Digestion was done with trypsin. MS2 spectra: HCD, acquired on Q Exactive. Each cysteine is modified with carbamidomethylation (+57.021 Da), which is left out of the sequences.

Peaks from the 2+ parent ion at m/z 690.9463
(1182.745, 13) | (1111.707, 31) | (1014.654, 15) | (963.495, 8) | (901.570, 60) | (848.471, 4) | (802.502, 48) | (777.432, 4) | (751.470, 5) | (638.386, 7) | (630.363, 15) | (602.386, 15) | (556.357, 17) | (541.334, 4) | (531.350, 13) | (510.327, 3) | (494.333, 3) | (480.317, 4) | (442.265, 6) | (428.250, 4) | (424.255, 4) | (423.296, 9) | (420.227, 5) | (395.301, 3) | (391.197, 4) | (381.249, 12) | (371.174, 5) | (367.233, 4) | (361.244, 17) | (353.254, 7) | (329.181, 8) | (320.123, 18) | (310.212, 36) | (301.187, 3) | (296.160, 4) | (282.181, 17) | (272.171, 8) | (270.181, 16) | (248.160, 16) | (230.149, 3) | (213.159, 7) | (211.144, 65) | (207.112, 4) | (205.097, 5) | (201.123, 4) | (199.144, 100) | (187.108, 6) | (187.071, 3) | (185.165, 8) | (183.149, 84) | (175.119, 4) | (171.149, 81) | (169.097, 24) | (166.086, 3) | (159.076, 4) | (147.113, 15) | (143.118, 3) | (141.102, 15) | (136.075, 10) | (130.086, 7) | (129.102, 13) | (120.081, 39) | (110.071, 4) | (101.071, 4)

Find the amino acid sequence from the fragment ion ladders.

Neutral precursor mass: 1379.878 Da, from m/z 690.9463 at charge 2+.

From the C-terminus, the y series, with water plus one proton (19.018) as its origin:
y1 147.113: +128.095 = K
y2 248.160: +101.047 = T
y3 361.244: +113.084 = L/I
y5 531.350: +170.106 = possibly A + V, or G + L/I
y6 602.386: +71.036 = A
y8 802.502: +200.116 = possibly L/I + S, or T + V
y9 901.570: +99.068 = V
y10 1014.654: +113.084 = L/I
y11 1111.707: +97.053 = P
y12 1182.745: +71.038 = A
Last y ion to whole peptide (MH+): 198.14 = perhaps V + V

Take a proton (1.007) as the start and read the b series from the N-terminus:
b2 199.144: +198.137 = perhaps V + V
b3 270.181: +71.037 = A
b4 367.233: +97.052 = P
b5 480.317: +113.084 = L/I

Combined: [198.137]APLV[200.116]A[170.106]LTK. These steps give only the mass of each gap. Any L could be I.

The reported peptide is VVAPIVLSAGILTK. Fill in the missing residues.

Gap 198.137 -> VV (198.137)
Gap 200.116 -> LS (200.116)
Gap 170.106 -> GI (170.106)
Calculated mass 1379.875 Da; observed 1379.878 Da.

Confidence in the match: confident, 99%
Fragment ions: y1-H2O = 129.102, y1-NH3 = 130.086, internal AP-CO = 141.102, y1 = 147.113, internal SA = 159.076, internal AP = 169.097, a2 = 171.149, internal PI-CO = 183.149, internal IV-CO = 185.165, b2 = 199.144, internal LS = 201.123, internal PI = 211.144, internal IV = 213.159, y2-H2O = 230.149, y2 = 248.160, b3 = 270.181, internal API = 282.181, internal PIV = 310.212, internal LSAG = 329.181, y3 = 361.244, b4 = 367.233, internal VAPI = 381.249, internal PIVL = 423.296, b5 = 480.317, internal PIVLS = 510.327, y5 = 531.350, y11(2+) = 556.357, y6 = 602.386, y8 = 802.502, y9 = 901.570, y10 = 1014.654, y11 = 1111.707, y12 = 1182.745
Further peaks fit a co-eluting peptide: FGDVDAFPLCIK/2 at m/z 691.35, with b2 = 205.097, b3 = 320.123, y3 = 420.227, y5 = 630.363, y6 = 777.432, y7 = 848.471, y8 = 963.495